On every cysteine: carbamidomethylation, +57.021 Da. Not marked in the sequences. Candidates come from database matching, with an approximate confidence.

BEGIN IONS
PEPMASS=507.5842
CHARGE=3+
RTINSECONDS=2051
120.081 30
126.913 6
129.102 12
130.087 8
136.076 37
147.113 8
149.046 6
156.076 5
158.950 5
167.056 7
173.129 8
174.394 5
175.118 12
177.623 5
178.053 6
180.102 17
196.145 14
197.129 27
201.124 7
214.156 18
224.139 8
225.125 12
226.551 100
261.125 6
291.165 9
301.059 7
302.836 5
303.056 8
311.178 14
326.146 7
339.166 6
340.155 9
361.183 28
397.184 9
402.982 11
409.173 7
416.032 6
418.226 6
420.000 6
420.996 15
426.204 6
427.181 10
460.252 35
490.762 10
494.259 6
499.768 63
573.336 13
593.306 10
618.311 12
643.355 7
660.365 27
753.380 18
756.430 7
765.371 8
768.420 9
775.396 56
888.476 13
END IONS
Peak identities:
| m/z | ion |
|---|---|
| 147.11 | y1+ +K |
| 418.23 | y4+ +AAE |
| 618.31 | y6+ +AE |
| 765.37 | y7+ +F |
| 326.15 | b3+ +SHT |
| 397.18 | b4+ +A |
| 593.31 | b6+ +PV |
| 129.10 | y1-H2O+ |
| 130.09 | y1-NH3+ |
| 120.08 | immonium F |
| 136.08 | immonium Y |
Top hit: SHTAPVYFAEAAEK, probability 99%
Modified residues: none
Precursor error: +0.0 ppm
Share of listed intensity explained: 18%
Stretches of unproven order: S1-T3, P5-V6, A9-E10, A11-E13

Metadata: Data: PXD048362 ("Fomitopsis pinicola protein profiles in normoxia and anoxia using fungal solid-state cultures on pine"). Derived from Fomitopsis pinicola. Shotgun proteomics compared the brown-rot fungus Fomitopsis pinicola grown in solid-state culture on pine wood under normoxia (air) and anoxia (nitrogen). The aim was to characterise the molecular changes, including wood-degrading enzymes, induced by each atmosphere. Proteins were subjected to digestion with trypsin. Instrument | Orbitrap Exploris 480.